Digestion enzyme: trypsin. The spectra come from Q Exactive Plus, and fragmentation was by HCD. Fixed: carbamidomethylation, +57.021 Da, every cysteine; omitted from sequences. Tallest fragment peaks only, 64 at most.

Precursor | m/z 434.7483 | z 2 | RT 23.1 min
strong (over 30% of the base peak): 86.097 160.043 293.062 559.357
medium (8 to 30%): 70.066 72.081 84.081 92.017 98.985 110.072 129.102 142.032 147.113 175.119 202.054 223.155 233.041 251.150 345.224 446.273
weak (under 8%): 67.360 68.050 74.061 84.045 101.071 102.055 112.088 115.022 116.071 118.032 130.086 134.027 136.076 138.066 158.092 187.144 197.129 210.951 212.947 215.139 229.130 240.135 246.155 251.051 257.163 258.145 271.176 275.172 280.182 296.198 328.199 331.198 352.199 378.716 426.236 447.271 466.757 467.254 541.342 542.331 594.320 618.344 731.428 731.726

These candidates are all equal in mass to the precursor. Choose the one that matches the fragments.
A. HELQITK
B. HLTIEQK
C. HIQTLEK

The peptide is HLTIEQK (B).

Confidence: 99%
Assignments:
- imm. T, 74.061
- imm. E-H2O, 84.045
- imm. K-NH3, 84.081
- imm. L/I, 86.097
- imm. Q, 101.071
- imm. E, 102.055
- imm. H, 110.072
- y1-H2O, 129.102
- y1-NH3, 130.086
- y1, 147.113
- a2, 223.155
- b2, 251.150
- y2-NH3, 258.145
- y2, 275.172
- b3, 352.199
- precursor-NH3²⁺, 426.236
- b4-H2O, 447.271
- b5, 594.320
- y5, 618.344
- y6, 731.428